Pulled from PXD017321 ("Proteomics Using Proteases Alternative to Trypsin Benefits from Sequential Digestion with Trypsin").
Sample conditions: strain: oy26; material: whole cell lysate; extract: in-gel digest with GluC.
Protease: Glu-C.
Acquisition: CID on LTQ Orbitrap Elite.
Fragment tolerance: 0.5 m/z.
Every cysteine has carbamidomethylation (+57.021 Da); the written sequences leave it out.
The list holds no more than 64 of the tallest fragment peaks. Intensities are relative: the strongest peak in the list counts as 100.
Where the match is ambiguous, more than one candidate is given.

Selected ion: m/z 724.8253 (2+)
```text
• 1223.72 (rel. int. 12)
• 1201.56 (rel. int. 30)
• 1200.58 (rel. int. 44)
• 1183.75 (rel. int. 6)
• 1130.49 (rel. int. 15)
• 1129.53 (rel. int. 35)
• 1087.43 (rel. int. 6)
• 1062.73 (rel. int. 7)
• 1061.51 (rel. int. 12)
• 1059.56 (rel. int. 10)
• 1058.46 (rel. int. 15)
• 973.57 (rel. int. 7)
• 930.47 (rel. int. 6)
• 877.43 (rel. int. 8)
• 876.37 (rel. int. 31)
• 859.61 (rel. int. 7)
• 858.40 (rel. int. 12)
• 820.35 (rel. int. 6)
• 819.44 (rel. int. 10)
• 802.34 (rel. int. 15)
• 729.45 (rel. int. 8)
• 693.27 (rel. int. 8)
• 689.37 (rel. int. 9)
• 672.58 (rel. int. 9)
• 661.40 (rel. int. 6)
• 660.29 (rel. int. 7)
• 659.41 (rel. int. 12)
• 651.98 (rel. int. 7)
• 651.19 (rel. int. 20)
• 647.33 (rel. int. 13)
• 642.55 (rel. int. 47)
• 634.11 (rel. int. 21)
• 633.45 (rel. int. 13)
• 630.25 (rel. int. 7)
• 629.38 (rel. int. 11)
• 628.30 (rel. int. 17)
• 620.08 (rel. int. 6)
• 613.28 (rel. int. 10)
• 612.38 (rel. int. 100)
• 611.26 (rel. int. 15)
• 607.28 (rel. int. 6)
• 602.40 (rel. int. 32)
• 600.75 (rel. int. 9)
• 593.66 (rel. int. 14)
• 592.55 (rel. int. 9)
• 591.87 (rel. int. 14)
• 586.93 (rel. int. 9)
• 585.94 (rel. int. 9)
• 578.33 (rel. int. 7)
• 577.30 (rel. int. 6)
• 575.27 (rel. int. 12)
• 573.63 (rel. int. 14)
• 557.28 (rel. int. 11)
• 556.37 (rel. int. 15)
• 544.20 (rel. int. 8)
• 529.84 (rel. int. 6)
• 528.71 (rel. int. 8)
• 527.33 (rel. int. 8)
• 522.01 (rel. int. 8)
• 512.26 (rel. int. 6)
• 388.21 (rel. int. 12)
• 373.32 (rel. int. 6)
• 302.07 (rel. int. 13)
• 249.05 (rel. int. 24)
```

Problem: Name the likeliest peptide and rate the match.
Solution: LNCGQGGDKQAATE, probability 99%

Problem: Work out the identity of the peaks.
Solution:
y2 249.05
y3-H2O 302.07
b3 388.21
b5-NH3 or b11-H2O²⁺ 556.37
b12²⁺ 600.75
y12-H2O²⁺ or a6 602.40
y12²⁺ 611.26
b6-H2O 612.38
y6 647.33
b8 802.34
y8 819.44
y8+i 820.35
y9-H2O 858.40
y9 876.37
y9+i 877.43
b9 930.47
b10 1058.46
b10+i 1059.56
y11 1061.51
b11 1129.53
b11+i 1130.49
b12 1200.58
b12+i 1201.56

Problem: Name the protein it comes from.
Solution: Phosphoribosylformylglycinamidine synthase (ade3, O14228), residues 159 to 172.